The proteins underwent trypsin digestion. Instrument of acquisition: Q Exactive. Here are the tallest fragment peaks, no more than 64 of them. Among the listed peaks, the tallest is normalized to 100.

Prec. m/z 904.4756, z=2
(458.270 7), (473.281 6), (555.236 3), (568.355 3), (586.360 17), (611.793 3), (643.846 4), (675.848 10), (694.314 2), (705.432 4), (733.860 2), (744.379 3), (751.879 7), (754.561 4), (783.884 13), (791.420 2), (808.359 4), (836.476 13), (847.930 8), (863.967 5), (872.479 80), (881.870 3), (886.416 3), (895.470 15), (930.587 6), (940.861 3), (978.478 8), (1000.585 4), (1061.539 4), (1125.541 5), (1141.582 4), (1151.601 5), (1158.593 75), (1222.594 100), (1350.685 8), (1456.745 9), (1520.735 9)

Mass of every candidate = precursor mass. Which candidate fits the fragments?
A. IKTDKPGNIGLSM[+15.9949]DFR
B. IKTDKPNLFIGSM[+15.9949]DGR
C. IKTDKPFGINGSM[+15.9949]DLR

C, that is, IKTDKPFGINGSM[+15.9949]DLR.

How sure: secure, 99%
Identified fragments: 458.270 is b4 | 568.355 is b5-H2O | 586.360 is b5 | 611.793 is y11++ | 643.846 is y12-CH4SO++ | 675.848 is y12++ | 694.314 is y6 | 751.879 is b14-H2O++ | 783.884 is y14++ | 808.359 is y7 | 847.930 is y15++ | 872.479 is prec-CH4SO++ | 895.470 is prec-H2O++ | 978.478 is y9 | 1000.585 is b9 | 1061.539 is y10-CH4SO | 1125.541 is y10 | 1158.593 is y11-CH4SO | 1222.594 is y11 | 1350.685 is y12 | 1456.745 is b14-CH4SO | 1520.735 is b14